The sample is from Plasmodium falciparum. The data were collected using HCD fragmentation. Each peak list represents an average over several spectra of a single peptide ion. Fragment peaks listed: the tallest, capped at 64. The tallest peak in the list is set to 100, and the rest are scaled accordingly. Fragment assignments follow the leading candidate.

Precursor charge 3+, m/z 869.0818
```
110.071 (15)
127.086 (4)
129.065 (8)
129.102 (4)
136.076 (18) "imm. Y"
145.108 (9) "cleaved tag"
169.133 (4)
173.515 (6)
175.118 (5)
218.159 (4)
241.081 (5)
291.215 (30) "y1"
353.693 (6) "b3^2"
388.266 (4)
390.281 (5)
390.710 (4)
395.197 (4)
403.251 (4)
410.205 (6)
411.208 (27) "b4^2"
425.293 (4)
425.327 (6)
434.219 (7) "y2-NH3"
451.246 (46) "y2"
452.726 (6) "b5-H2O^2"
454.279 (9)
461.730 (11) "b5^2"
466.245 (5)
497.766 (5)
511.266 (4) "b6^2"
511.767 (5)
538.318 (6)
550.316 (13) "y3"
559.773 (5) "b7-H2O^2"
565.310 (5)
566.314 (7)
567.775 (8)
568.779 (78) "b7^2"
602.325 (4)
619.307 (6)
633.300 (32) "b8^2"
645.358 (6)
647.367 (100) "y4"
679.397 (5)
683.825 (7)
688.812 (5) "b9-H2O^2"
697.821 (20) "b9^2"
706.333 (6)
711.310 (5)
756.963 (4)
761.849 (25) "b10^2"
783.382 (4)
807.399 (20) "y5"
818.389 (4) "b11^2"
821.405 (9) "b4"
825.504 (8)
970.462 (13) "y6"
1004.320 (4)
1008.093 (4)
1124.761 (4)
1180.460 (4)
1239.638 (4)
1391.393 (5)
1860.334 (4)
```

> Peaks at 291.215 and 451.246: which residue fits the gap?
The gap is 160.031, which matches cysteine (C) with carbamidomethylation, residue mass 160.031.

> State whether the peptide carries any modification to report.
Yes, specifically an iTRAQ 4-plex tag on the N-terminus, an iTRAQ 4-plex tag on K1, carbamidomethylation on C2, carbamidomethylation on C13, carbamidomethylation on C16 and an iTRAQ 4-plex tag on K17.

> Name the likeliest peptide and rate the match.
* (+144.10)-K(+144.10)C(+57.02)EDTVDEEQIYC(+57.02)PVC(+57.02)K(+144.10) - firm